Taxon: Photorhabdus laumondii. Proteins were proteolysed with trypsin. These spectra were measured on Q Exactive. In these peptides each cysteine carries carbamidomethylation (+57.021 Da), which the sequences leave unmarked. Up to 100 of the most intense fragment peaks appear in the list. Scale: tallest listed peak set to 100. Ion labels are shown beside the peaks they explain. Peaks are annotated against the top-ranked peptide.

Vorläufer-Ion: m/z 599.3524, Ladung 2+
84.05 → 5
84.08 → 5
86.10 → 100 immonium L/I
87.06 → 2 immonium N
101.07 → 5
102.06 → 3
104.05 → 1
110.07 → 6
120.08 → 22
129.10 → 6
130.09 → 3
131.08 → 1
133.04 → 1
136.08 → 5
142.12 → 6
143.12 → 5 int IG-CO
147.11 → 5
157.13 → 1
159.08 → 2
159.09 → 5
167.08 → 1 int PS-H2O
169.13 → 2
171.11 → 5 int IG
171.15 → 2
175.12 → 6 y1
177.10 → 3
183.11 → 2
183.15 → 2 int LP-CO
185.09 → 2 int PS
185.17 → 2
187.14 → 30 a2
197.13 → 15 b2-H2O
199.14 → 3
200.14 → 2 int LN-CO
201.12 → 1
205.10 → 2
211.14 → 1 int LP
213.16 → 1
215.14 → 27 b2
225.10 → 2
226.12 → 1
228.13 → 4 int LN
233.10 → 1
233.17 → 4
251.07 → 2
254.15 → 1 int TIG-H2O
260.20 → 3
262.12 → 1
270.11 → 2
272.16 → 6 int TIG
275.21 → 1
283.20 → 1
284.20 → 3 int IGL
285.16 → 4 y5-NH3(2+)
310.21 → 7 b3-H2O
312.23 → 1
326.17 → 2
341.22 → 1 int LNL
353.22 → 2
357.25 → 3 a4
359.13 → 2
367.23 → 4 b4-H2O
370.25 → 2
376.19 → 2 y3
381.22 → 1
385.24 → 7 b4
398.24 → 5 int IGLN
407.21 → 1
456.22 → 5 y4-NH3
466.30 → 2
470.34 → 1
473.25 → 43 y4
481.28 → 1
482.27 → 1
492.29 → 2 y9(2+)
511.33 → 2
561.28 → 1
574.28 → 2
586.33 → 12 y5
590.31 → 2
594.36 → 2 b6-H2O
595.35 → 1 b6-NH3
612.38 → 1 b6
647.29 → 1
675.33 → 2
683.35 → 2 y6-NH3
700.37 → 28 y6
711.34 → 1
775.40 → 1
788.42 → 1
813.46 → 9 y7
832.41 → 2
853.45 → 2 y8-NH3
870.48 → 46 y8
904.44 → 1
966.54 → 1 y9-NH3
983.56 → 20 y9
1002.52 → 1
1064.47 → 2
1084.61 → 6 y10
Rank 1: ITIGLNLPSNR (firm, 99%)
Modifications: none | Molecular formula: C52H92N16O16 | Calculated monoisotopic mass: 1196.6877 Da | Error: +2.1 ppm | Explained intensity: 73% | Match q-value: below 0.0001 | Measured neutral mass: 1196.690 Da